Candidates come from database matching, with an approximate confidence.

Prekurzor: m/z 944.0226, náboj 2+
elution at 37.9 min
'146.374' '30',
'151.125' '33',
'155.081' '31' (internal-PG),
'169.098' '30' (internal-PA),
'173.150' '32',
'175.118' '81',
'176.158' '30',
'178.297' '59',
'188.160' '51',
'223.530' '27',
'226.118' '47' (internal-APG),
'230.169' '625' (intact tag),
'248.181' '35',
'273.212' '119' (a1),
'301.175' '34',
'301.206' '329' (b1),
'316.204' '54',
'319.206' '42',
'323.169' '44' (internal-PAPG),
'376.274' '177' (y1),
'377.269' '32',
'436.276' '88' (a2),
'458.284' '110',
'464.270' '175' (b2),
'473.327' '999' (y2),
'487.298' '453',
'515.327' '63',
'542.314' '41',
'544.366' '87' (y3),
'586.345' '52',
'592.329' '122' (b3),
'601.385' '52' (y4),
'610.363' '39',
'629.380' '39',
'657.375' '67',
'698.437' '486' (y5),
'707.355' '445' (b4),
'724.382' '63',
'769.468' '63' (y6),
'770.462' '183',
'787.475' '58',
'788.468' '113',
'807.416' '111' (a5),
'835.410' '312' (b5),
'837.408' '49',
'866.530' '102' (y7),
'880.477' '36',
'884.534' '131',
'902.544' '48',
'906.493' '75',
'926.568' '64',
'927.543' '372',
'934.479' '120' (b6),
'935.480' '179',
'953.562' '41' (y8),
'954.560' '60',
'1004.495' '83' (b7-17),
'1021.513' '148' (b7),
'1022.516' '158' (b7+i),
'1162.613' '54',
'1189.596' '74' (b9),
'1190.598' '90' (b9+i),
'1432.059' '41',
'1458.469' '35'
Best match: (tmt)-AYQDQVSPAPGAPK(tmt) (prob. 0.99)
PTMs: a TMT 6/10/11-plex tag on the N-terminus and a TMT 6/10/11-plex tag on K14
Calculated monoisotopic mass: 1886.0304 Da
Bond coverage: 13 of 13
From protein: Myocardin-related transcription factor A (Mrtfa, Q8K4J6)
Position in protein: 417-430
Species: Mus musculus
Order taken from the database: none

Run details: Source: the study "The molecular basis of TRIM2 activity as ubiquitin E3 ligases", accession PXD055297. Organisms in this study: Homo sapiens and Mus musculus. The sample: method: TMT isobaric labelling, high pH reversed-phase fractionation, nanoLC-MS/MS DDA; fraction: fraction 10. Cleavage enzyme: trypsin. The peptide ions were fragmented by HCD.